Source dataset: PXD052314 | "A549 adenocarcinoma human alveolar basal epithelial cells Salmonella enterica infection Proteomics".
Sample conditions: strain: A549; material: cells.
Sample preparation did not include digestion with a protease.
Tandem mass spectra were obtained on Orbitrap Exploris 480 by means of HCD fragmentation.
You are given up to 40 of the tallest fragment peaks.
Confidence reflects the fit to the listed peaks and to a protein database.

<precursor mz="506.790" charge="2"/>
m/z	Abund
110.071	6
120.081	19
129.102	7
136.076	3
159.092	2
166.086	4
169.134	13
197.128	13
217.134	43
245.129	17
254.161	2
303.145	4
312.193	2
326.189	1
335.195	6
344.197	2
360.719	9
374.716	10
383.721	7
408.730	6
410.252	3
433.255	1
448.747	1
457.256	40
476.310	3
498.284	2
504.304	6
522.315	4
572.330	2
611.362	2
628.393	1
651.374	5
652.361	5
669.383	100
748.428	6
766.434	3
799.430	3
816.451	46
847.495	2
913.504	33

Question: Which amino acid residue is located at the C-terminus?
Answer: Phenylalanine [F].

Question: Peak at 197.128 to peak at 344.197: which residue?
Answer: A residue mass of 147.068, that of phenylalanine (F), matches the observed gap of 147.069.

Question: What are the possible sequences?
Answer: VPFPRLHF
Reliability: confident

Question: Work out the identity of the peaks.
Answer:
166.086 y1
303.145 y2
572.330 y4
669.383 y5
335.195 y5²⁺
816.451 y6
408.730 y6²⁺
913.504 y7
457.256 y7²⁺
197.128 b2
344.197 b3
847.495 b7
652.361 y5-NH3
799.430 y6-NH3
448.747 y7-NH3²⁺
326.189 b3-H2O
169.134 a2
217.134 int. PF-CO
245.129 int. PF
254.161 int. PR
498.284 int. PFPR
504.304 int. PRLH
611.362 int. PFPRL
748.428 int. PFPRLH
110.071 Imm-H
120.081 Imm-F

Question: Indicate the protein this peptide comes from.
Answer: Tubulin beta-3 chain (TUBB3, Q13509, Homo sapiens), residues 258 to 265 (not unique: other genes encoding it, 9).

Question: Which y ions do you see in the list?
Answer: y1, y2, y4, y5, y6 and y7.

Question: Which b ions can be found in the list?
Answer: b2, b3 and b7.

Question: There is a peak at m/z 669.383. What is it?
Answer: Identity of m/z 669.383: y5 - the last 5 residues (PRLHF), charge 1+.